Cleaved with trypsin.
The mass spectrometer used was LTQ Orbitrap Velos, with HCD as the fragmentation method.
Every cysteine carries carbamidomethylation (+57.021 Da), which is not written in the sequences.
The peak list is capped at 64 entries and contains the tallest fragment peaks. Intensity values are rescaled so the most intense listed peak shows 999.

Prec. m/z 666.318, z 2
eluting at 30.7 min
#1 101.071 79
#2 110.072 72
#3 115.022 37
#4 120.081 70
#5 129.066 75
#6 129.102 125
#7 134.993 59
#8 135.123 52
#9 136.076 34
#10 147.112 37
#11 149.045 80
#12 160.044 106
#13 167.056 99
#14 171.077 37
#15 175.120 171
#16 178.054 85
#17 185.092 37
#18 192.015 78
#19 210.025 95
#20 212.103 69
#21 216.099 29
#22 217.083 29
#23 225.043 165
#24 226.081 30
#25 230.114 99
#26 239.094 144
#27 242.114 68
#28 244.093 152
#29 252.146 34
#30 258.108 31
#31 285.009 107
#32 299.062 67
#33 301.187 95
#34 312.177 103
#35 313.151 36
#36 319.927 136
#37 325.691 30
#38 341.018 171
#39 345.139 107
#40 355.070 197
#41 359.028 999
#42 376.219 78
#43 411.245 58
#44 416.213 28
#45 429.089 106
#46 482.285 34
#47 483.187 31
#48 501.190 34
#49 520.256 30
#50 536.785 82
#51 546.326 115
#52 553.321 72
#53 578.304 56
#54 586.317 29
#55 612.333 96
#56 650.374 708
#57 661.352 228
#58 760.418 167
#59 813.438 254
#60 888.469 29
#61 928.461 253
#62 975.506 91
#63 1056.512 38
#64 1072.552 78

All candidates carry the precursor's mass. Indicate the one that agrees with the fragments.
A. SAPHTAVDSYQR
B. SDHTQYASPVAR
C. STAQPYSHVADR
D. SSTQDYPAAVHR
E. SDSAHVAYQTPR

Choice D (SSTQDYPAAVHR). Matched b and y ions by option: 1 for A, 1 for B, 1 for C, 10 for D and 1 for E.

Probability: 99%
Labelled peaks: 101.071: Imm-Q | 110.072: Imm-H | 136.076: Imm-Y | 175.120: y1 | 258.108: b3-H2O | 312.177: y2 | 325.691: y6 2+ | 345.139: internal-TQD | 411.245: y3 | 482.285: y4 | 501.190: b5-H2O | 520.256: y9-NH3 2+ | 553.321: y5 | 650.374: y6 | 813.438: y7 | 928.461: y8 | 1056.512: y9